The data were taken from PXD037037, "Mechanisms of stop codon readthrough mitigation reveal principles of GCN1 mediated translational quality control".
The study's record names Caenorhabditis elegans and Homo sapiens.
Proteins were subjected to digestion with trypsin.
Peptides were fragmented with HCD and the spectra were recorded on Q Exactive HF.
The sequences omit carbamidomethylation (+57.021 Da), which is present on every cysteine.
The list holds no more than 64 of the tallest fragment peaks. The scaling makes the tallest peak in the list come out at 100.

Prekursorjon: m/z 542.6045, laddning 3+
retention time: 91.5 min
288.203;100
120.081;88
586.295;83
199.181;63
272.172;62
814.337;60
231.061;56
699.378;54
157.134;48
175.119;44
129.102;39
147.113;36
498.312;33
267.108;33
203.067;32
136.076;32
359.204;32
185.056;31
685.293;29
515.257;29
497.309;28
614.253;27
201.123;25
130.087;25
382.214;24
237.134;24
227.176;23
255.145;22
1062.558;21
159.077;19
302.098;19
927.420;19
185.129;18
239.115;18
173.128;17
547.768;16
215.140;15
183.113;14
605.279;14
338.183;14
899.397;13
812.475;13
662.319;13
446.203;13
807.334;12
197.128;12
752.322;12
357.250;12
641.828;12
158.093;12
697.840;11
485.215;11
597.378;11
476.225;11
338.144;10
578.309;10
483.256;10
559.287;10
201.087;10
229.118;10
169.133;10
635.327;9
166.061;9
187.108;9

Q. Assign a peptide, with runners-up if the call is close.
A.
1. HEAFEAEIIANEPR	99%

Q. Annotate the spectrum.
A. immonium F 120.081; y5 586.295; y2 272.172; b7 814.337; y6 699.378; y1 175.119; b2 267.108; b6 685.293; y4 515.257; b5 614.253; y2-NH3 255.145; b8 927.420; a2 239.115; y1-NH3 158.093; b4 485.215; b3 338.144

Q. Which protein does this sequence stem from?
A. Spectrin beta chain (sma-1, G5EFW3, Caenorhabditis elegans), residues 1493 to 1506.